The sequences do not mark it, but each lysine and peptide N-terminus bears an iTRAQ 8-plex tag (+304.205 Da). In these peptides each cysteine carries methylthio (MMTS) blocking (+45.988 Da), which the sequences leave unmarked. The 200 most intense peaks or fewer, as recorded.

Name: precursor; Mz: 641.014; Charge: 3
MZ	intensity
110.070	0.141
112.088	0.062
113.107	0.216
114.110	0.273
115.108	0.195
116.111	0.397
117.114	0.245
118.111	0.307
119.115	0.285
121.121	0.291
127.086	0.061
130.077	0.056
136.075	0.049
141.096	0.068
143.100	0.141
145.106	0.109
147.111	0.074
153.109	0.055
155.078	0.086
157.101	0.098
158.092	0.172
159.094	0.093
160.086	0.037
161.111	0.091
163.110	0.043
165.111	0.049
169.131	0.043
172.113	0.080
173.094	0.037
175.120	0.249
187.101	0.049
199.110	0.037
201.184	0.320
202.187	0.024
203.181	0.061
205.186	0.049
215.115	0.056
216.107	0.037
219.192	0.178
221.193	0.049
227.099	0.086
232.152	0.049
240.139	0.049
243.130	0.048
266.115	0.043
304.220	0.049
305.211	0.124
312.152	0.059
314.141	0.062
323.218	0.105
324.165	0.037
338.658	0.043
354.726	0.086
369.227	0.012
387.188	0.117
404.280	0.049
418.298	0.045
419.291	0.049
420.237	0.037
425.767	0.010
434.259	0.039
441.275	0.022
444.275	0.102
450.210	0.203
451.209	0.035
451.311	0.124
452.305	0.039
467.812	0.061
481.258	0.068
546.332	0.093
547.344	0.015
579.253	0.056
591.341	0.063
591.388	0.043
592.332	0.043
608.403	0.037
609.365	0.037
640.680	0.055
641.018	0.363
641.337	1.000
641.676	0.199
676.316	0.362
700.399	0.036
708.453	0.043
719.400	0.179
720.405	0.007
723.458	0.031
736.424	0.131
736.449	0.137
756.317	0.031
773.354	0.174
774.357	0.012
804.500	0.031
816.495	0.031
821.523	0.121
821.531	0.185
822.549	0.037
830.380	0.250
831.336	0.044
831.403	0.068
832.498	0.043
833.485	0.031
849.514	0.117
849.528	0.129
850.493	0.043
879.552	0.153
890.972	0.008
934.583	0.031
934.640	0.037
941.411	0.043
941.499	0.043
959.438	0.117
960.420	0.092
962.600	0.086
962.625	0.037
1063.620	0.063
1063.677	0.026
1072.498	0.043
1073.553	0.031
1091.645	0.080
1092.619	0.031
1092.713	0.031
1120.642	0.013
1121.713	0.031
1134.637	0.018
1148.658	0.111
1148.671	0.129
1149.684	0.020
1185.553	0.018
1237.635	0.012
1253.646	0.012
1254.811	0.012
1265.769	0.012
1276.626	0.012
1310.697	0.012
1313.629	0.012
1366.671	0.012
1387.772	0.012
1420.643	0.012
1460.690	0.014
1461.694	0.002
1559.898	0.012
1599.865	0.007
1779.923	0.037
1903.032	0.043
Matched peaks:
175.120: y1 +R
450.210: y4 +SMG
579.253: y5 +E
676.316: y6 +P
338.658: y6^2
773.354: y7 +P
387.188: y7^2
830.380: y8 +G
959.438: y9 +E
1072.498: y10 +L
1313.629: y12 +QL
736.449: b3 +RFQ
849.528: b4 +L
962.600: b5 +L
1091.645: b6 +E
546.332: b6^2
1148.671: b7 +G
736.424: b10^2 +PPE
158.092: y1-NH3
215.115: y2-NH3
941.411: y9-H2O
719.400: b3-NH3
832.498: b4-NH3
708.453: a3
821.531: a4
641.018: p^3
112.088: imm. R-NH3
305.211: intact tag
113.107: reporter
114.110: reporter
115.108: reporter
116.111: reporter
117.114: reporter
118.111: reporter
119.115: reporter
121.121: reporter
451.209: y4 M+1
720.405: b3-NH3 M+1
774.357: y7 M+1
Possible identities: {"RFQLLEGPPESMGR": 0.99}
Elemental formula: C77[13C]7H137N24[15N]O24S
Bond coverage: 10 of 13
Taxon: Homo sapiens

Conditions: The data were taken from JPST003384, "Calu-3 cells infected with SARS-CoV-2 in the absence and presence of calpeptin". The sample was taken from Homo sapiens. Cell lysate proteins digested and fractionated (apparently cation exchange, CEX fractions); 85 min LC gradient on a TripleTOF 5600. Sample details: strain: Calu-3; material: cells. The protein sample was treated with trypsin for digestion. The spectra were recorded on TripleTOF 5600.